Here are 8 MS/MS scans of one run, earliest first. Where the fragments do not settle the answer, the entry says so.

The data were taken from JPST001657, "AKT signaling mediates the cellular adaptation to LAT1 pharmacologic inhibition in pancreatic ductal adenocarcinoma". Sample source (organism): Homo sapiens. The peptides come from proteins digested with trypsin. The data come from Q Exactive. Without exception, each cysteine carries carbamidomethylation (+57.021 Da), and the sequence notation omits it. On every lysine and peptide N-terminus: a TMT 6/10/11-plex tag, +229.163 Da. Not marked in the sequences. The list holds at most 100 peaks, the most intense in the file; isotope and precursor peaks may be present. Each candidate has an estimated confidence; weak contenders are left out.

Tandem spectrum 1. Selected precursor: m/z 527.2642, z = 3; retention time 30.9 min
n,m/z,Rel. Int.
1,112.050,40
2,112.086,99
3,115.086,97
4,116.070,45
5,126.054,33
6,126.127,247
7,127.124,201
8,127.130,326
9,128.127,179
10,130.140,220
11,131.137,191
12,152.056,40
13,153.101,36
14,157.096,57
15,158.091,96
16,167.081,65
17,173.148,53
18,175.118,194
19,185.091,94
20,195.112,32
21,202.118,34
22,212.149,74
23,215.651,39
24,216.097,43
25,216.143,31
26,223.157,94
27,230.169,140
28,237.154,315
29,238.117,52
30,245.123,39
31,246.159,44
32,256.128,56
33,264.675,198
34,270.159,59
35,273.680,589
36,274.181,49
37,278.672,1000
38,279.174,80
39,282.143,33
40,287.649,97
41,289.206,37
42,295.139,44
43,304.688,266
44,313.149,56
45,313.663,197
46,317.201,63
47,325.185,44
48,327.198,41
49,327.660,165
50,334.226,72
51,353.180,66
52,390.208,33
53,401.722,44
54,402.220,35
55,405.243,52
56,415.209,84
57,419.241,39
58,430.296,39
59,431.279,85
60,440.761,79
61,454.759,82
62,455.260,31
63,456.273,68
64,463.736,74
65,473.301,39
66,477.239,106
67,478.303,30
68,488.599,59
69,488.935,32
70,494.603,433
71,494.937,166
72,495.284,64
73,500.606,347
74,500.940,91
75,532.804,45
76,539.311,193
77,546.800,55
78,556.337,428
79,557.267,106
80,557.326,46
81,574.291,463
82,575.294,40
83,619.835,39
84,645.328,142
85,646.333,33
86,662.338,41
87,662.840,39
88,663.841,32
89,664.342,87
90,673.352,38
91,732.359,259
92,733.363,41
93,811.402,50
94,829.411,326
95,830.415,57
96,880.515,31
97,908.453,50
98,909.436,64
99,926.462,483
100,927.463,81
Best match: SRT[Phospho]PPSAPSQSR, probability 99%
Fragment ions:
- y(1), 175.12
- y(3), 390.21
- y(4), 477.24
- y(5), 574.29
- y(5)^2, 287.65
- y(6), 645.33
- y(7), 732.36
- y(8), 829.41
- y(8)^2, 415.21
- y(9), 926.46
- y(9)^2, 463.74
- b(1), 317.20
- b(2), 473.30
- b(2)^2, 237.15
- b(3)^2, 327.66
- y(1)-NH3, 158.09
- y(2)-NH3, 245.12
- y(5)-NH3, 557.27
- y(8)-H2O, 811.40
- y(9)-H2O, 908.45
- y(9)-NH3, 909.44
- b(2)-NH3, 456.27
- b(3)-H3PO4, 556.34
- b(3)-H3PO4^2, 278.67
- b(4)-H3PO4^2, 327.20
- b(6)-H3PO4^2, 419.24
- b(7)-H3PO4^2, 454.76
- b(9)-H3PO4^2, 546.80
- a(1), 289.21
- precursor-H3PO4^3, 494.60
- PS-CO internal, 157.10
- PS-H2O internal, 167.08
- PS internal, 185.09
- PP internal, 195.11
- SQ internal, 216.10
- PSA-H2O internal, 238.12
- PSA internal, 256.13
- PPS internal, 282.14
- PSQ-H2O internal, 295.14
- PSQ internal, 313.15
- PPSA internal, 353.18
- imm. R-NH3, 112.09
- intact tag, 230.17
- reporter ion, 126.13
- reporter ion, 127.12
- reporter ion, 127.13
- reporter ion, 128.13
- reporter ion, 130.14
- reporter ion, 131.14
- b(3)-H3PO4^2 M+1, 279.17
- b(7)-H3PO4^2 M+1, 455.26
- precursor-H3PO4^3 M+1, 494.94
- y(5) M+1, 575.29
- y(6) M+1, 646.33
- y(7) M+1, 733.36
- y(8) M+1, 830.42
- y(9) M+1, 927.46

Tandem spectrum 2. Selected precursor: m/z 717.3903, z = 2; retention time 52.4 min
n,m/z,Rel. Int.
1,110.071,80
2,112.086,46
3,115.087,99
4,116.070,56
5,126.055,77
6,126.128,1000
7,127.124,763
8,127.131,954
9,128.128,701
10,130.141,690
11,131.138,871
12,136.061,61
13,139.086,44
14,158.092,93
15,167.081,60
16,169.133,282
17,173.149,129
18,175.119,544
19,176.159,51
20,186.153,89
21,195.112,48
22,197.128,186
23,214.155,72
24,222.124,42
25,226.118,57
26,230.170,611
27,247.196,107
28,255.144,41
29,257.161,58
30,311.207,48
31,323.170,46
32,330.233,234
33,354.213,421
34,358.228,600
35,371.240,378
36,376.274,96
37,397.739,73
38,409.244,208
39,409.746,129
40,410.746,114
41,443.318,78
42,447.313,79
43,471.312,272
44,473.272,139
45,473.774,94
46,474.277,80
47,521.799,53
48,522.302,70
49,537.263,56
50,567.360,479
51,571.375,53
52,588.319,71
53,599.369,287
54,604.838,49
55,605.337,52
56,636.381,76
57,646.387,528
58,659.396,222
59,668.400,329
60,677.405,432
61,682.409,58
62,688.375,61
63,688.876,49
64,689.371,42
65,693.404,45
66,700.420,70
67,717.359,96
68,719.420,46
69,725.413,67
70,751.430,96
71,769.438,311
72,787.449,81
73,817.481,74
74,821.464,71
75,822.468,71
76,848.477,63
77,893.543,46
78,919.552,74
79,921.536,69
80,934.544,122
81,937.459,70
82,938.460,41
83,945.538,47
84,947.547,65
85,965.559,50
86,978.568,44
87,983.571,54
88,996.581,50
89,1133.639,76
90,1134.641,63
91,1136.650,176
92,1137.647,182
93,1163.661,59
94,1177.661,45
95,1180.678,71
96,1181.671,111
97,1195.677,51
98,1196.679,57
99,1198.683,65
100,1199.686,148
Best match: QIQTS[Phospho]PVPVR, probability 99%
Fragment ions:
- y(1), 175.12
- y(3), 371.24
- y(5), 567.36
- b(1), 358.23
- b(2), 471.31
- b(3), 599.37
- b(4), 700.42
- y(1)-NH3, 158.09
- y(2)-NH3, 257.16
- y(3)-NH3, 354.21
- y(6)-H3PO4, 636.38
- y(9)-H3PO4, 978.57
- b(4)-H2O, 682.41
- b(5)-H3PO4, 769.44
- b(7)-H3PO4, 965.56
- a(1), 330.23
- a(2), 443.32
- a(3), 571.38
- precursor-H3PO4^2, 668.40
- imm. R-NH3, 112.09
- intact tag, 230.17
- reporter ion, 126.13
- reporter ion, 127.12
- reporter ion, 127.13
- reporter ion, 128.13
- reporter ion, 130.14
- reporter ion, 131.14

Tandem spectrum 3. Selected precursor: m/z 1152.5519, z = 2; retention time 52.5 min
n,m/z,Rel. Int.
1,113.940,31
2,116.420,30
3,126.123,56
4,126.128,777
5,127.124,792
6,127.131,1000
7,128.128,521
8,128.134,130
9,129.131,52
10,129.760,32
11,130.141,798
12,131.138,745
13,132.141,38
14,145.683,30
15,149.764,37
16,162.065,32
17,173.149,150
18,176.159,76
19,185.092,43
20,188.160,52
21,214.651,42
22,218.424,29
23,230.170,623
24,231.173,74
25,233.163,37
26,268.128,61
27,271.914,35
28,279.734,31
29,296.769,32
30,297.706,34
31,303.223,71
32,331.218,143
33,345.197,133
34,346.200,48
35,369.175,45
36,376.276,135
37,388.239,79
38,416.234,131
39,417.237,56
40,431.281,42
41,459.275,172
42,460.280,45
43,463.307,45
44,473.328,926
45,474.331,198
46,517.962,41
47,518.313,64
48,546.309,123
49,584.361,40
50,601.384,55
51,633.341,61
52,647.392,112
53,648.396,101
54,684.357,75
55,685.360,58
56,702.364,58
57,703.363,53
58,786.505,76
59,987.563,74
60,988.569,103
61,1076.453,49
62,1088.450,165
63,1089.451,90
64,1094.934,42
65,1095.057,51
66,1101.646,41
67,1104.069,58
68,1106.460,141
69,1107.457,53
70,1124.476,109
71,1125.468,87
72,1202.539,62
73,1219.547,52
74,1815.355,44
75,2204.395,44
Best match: TQSSS[Phospho]CEDLPSTTQPK, probability 85%
Fragment ions:
- y(1), 376.28
- y(2), 473.33
- y(3), 601.38
- y(7), 987.56
- b(1), 331.22
- b(2), 459.28
- b(3), 546.31
- b(4), 633.34
- y(3)-NH3, 584.36
- b(5)-H3PO4, 702.36
- b(8)-H3PO4, 1106.46
- b(9)-H3PO4, 1219.55
- a(1), 303.22
- a(2), 431.28
- a(3), 518.31
- PS internal, 185.09
- intact tag, 230.17
- reporter ion, 126.12
- reporter ion, 126.13
- reporter ion, 127.12
- reporter ion, 127.13
- reporter ion, 128.13
- reporter ion, 128.13
- reporter ion, 129.13
- reporter ion, 130.14
- reporter ion, 131.14
- reporter ion M+1, 132.14
- intact tag M+1, 231.17
- b(2) M+1, 460.28
- y(2) M+1, 474.33
- b(5)-H3PO4 M+1, 703.36
- b(8)-H3PO4 M+1, 1107.46

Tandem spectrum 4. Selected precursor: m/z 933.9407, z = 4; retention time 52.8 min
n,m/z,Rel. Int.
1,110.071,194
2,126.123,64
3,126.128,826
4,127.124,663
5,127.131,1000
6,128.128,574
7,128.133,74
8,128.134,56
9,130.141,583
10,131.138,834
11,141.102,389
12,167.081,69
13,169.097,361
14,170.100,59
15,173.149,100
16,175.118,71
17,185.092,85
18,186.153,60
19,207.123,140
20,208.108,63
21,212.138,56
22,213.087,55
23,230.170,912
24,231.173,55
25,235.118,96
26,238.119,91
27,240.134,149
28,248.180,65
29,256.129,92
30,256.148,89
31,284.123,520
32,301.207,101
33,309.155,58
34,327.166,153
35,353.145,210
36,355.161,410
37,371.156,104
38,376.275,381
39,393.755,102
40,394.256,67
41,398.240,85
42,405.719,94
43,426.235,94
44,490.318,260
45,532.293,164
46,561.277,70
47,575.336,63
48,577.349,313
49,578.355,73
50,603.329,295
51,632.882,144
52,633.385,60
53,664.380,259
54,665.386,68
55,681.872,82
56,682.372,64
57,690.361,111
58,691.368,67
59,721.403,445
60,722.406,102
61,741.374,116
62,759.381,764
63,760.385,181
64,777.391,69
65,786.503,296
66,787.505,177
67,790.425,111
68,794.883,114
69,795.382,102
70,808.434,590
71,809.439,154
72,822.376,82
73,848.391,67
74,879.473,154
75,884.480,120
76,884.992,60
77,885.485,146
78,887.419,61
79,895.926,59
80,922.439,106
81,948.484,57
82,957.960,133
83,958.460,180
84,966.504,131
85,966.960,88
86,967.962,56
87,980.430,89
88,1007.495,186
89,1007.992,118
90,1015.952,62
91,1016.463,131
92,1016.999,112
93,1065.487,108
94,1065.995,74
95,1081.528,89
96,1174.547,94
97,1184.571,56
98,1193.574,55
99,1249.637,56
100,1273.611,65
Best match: AGSSASSPPSASSS[Phospho]PHPSAAVPAADPADSASGSSNK, probability 35%; AGSSASS[Phospho]PPSASSSPHPSAAVPAADPADSASGSSNK, probability 25%; AGSSASSPPS[Phospho]ASSSPHPSAAVPAADPADSASGSSNK, probability 10%; AGSSASSPPSAS[Phospho]SSPHPSAAVPAADPADSASGSSNK, probability 10%
Fragment ions for the leading candidate:
- y(1), 376.28
- y(2), 490.32
- y(3), 577.35
- y(4), 664.38
- y(5), 721.40
- y(6), 808.43
- y(7), 879.47
- y(8), 966.50
- y(9), 1081.53
- b(1), 301.21
- b(4), 532.29
- b(5), 603.33
- b(6), 690.36
- b(7), 777.39
- b(19)^2, 980.43
- b(20)^2, 1015.95
- b(21)^2, 1065.49
- y(6)-H2O, 790.43
- y(19)-NH3^2, 957.96
- b(7)-H2O, 759.38
- b(18)-H3PO4^2, 895.93
- b(20)-H3PO4^2, 966.96
- b(25)-H3PO4^2, 1193.57
- a(5), 575.34
- PSA-H2O internal, 238.12
- PAA internal, 240.13
- PSA internal, 256.13
- ADP internal, 284.12
- PSAA internal, 327.17
- PAAD internal, 355.16
- PADS internal, 371.16
- PSAAV internal, 426.24
- PHPSAA internal, 561.28
- imm. H, 110.07
- intact tag, 230.17
- reporter ion, 126.12
- reporter ion, 126.13
- reporter ion, 127.12
- reporter ion, 127.13
- reporter ion, 128.13
- reporter ion, 128.13
- reporter ion, 128.13
- reporter ion, 130.14
- reporter ion, 131.14
- intact tag M+1, 231.17
- y(3) M+1, 578.36
- y(4) M+1, 665.39
- b(6) M+1, 691.37
- y(5) M+1, 722.41
- b(7)-H2O M+1, 760.39
- y(6) M+1, 809.44
- y(19)-NH3^2 M+1, 958.46
- b(21)^2 M+1, 1066.00

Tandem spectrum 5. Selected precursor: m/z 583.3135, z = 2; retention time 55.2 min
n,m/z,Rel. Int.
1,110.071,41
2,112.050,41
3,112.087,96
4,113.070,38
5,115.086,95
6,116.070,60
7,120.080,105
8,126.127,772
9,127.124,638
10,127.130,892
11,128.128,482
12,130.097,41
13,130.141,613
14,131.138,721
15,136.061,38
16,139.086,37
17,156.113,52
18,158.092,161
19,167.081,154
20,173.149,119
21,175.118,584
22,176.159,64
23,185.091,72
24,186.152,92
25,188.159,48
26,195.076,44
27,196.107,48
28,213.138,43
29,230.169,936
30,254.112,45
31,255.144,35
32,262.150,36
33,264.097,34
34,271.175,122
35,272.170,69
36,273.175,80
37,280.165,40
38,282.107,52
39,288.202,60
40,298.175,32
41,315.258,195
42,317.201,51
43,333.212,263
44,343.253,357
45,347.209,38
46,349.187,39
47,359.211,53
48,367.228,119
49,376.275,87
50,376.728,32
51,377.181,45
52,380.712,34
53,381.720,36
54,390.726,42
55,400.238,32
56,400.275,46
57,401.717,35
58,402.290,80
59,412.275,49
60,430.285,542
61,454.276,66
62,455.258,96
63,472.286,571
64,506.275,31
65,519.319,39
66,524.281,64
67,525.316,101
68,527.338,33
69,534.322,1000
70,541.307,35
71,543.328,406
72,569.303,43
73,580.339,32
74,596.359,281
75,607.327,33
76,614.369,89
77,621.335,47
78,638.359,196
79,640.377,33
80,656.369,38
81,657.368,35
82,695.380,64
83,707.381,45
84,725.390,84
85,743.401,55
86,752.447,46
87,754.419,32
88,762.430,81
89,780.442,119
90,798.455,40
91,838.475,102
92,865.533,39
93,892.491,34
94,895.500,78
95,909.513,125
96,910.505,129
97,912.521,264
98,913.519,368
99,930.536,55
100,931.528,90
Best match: LSPS[Phospho]PSLR, probability 99%
Fragment ions:
- y(1), 175.12
- y(2), 288.20
- y(4), 472.29
- b(1), 343.25
- b(2), 430.29
- b(3), 527.34
- y(1)-NH3, 158.09
- y(2)-NH3, 271.18
- y(4)-H2O, 454.28
- y(4)-NH3, 455.26
- y(5)-H3PO4, 541.31
- y(6)-H3PO4, 638.36
- y(7)-H3PO4, 725.39
- b(2)-H2O, 412.28
- b(4)-H3PO4, 596.36
- b(6)-H3PO4, 780.44
- a(1), 315.26
- a(2), 402.29
- precursor-H3PO4^2, 534.32
- SP-H2O internal, 167.08
- SP internal, 185.09
- PSL-H2O internal, 280.17
- PSL internal, 298.18
- imm. R-NH3, 112.09
- intact tag, 230.17
- reporter ion, 126.13
- reporter ion, 127.12
- reporter ion, 127.13
- reporter ion, 128.13
- reporter ion, 130.14
- reporter ion, 131.14

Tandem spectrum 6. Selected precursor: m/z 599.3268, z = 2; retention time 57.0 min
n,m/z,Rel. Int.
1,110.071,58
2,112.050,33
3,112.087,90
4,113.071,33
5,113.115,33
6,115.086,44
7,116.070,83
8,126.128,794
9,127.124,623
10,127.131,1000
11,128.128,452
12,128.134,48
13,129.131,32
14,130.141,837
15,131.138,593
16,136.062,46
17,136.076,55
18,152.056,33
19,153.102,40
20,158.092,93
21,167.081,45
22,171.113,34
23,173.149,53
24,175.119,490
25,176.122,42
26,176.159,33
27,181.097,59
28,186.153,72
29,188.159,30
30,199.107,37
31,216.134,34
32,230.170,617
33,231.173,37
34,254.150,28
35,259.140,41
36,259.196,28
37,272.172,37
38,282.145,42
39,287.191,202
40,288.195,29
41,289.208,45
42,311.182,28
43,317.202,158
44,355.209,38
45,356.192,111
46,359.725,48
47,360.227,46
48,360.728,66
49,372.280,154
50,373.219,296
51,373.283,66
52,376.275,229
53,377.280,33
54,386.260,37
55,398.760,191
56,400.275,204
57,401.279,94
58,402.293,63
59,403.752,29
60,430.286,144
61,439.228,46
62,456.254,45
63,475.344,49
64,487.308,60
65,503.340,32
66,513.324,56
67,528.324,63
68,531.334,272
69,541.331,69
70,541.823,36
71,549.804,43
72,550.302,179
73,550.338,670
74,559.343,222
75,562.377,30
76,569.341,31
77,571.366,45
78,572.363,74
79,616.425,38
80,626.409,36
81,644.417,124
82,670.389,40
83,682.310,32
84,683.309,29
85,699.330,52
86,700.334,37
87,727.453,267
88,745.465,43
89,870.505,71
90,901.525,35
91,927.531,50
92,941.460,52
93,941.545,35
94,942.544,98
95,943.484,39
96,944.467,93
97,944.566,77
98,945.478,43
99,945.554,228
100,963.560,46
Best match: SLTLT[Phospho]PTR, probability 99%
Fragment ions:
- y(1), 175.12
- y(3), 373.22
- b(1), 317.20
- b(2), 430.29
- b(3), 531.33
- b(4), 644.42
- y(1)-NH3, 158.09
- y(2)-NH3, 259.14
- y(3)-H2O, 355.21
- y(3)-NH3, 356.19
- y(4)-H3PO4, 456.25
- y(5)-H3PO4, 569.34
- y(6)-H3PO4, 670.39
- b(3)-H2O, 513.32
- b(4)-H2O, 626.41
- b(5)-H3PO4, 727.45
- a(1), 289.21
- a(2), 402.29
- a(3), 503.34
- a(4), 616.43
- precursor-H3PO4^2, 550.34
- imm. R-NH3, 112.09
- intact tag, 230.17
- reporter ion, 126.13
- reporter ion, 127.12
- reporter ion, 127.13
- reporter ion, 128.13
- reporter ion, 128.13
- reporter ion, 129.13
- reporter ion, 130.14
- reporter ion, 131.14
- y(1) M+1, 176.12
- intact tag M+1, 231.17

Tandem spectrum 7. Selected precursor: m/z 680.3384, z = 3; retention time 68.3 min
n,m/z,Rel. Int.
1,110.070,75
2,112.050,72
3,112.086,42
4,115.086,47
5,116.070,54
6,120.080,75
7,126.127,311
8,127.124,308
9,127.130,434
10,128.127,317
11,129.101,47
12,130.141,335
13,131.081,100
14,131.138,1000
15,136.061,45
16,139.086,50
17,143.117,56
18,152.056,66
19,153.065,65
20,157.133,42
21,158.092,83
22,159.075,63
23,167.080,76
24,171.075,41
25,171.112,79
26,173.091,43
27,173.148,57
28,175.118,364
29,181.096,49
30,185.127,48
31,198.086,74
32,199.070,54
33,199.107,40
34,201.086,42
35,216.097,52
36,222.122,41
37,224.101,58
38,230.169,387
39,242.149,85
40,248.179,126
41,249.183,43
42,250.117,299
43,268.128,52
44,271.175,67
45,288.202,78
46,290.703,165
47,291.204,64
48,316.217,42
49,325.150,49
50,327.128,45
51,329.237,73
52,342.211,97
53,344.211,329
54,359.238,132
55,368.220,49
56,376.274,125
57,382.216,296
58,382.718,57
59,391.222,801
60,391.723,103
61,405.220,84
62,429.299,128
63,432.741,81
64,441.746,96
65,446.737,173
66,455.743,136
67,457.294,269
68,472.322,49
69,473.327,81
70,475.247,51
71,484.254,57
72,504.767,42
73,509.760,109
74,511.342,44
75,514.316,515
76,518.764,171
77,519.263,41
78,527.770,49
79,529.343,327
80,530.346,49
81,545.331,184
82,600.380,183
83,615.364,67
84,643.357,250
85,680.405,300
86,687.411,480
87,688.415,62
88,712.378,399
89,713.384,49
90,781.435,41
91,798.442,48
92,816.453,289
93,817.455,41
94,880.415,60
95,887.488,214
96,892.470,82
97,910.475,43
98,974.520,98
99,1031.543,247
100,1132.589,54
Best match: NLGES[Phospho]PTGSAESAGIALR, probability 98%
Fragment ions:
- y(1), 175.12
- y(2), 288.20
- y(3), 359.24
- y(4), 472.32
- y(5), 529.34
- y(6), 600.38
- y(7), 687.41
- y(8), 816.45
- y(9), 887.49
- y(10), 974.52
- y(11), 1031.54
- y(12), 1132.59
- b(1), 344.21
- b(2), 457.29
- b(3), 514.32
- b(4), 643.36
- y(1)-NH3, 158.09
- y(2)-NH3, 271.18
- y(3)-NH3, 342.21
- y(8)-H2O, 798.44
- b(5)-H3PO4, 712.38
- b(7)-H3PO4, 910.48
- a(1), 316.22
- a(2), 429.30
- a(4), 615.36
- TG-CO internal, 131.08
- LG-CO internal, 143.12
- IA-CO internal, 157.13
- TG internal, 159.08
- LG internal, 171.11
- AE-CO internal, 173.09
- PT-H2O internal, 181.10
- IA internal, 185.13
- GSA-H2O internal, 198.09
- PT internal, 199.11
- AE internal, 201.09
- GSA internal, 216.10
- AGI internal, 242.15
- imm. R-NH3, 112.09
- intact tag, 230.17
- reporter ion, 126.13
- reporter ion, 127.12
- reporter ion, 127.13
- reporter ion, 128.13
- reporter ion, 130.14
- reporter ion, 131.14
- y(5) M+1, 530.35
- y(7) M+1, 688.42
- b(5)-H3PO4 M+1, 713.38
- y(8) M+1, 817.46

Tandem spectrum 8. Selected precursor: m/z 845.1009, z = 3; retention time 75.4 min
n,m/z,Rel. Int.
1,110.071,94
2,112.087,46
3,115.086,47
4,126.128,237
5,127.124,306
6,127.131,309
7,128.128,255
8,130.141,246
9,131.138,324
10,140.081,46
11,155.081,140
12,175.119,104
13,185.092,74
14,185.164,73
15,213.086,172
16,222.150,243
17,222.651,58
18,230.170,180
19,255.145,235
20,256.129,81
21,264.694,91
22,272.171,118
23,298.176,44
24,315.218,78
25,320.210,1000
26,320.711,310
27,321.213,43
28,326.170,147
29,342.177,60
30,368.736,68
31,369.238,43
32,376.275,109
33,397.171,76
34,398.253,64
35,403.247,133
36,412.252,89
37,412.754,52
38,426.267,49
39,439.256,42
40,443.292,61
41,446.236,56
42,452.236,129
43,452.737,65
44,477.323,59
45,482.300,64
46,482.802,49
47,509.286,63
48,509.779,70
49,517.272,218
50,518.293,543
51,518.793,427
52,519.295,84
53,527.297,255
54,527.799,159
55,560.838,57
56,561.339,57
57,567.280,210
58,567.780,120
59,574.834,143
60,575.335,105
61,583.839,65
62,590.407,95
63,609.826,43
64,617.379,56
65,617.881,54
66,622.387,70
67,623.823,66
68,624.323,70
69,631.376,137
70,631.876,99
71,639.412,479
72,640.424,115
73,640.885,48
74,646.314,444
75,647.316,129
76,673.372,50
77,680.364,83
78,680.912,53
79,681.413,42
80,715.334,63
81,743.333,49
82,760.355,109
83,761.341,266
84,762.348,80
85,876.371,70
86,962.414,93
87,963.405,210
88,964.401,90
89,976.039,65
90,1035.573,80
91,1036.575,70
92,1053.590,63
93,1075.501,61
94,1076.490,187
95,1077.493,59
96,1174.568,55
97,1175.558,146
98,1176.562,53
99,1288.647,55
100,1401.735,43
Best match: GRLT[Phospho]PSPDIIVLSDNEASSPR, probability 99%
Fragment ions:
- y(1), 175.12
- y(2), 272.17
- y(4), 446.24
- y(5), 517.27
- y(6), 646.31
- y(7), 760.36
- y(9), 962.41
- y(10), 1075.50
- y(11), 1174.57
- b(2), 443.29
- b(2)^2, 222.15
- b(8)^2, 567.28
- b(9)^2, 623.82
- b(10)^2, 680.36
- y(2)-NH3, 255.15
- y(3)-NH3, 342.18
- y(7)-NH3, 743.33
- b(2)-NH3, 426.27
- b(4)-H3PO4, 639.41
- b(4)-H3PO4^2, 320.21
- b(5)-H3PO4^2, 368.74
- b(6)-H3PO4^2, 412.25
- b(6)-H2O^2, 452.24
- b(8)-H3PO4, 1035.57
- b(8)-H3PO4^2, 518.29
- b(9)-H3PO4^2, 574.83
- b(10)-H3PO4^2, 631.38
- b(11)-H3PO4^2, 680.91
- PS internal, 185.09
- PD internal, 213.09
- PDI internal, 326.17
- PSPD internal, 397.17
- PDII internal, 439.26
- imm. R-NH3, 112.09
- intact tag, 230.17
- reporter ion, 126.13
- reporter ion, 127.12
- reporter ion, 127.13
- reporter ion, 128.13
- reporter ion, 130.14
- reporter ion, 131.14
- b(2)^2 M+1, 222.65
- b(4)-H3PO4^2 M+1, 320.71
- b(4)-H3PO4^2 M+2, 321.21
- b(5)-H3PO4^2 M+1, 369.24
- b(6)-H3PO4^2 M+1, 412.75
- b(6)-H2O^2 M+1, 452.74
- b(8)-H3PO4^2 M+1, 518.79
- b(8)-H3PO4^2 M+2, 519.30
- b(8)^2 M+1, 567.78
- b(9)-H3PO4^2 M+1, 575.34
- b(9)^2 M+1, 624.32
- b(10)-H3PO4^2 M+1, 631.88
- y(6) M+1, 647.32
- b(11)-H3PO4^2 M+1, 681.41
- b(8)-H3PO4 M+1, 1036.58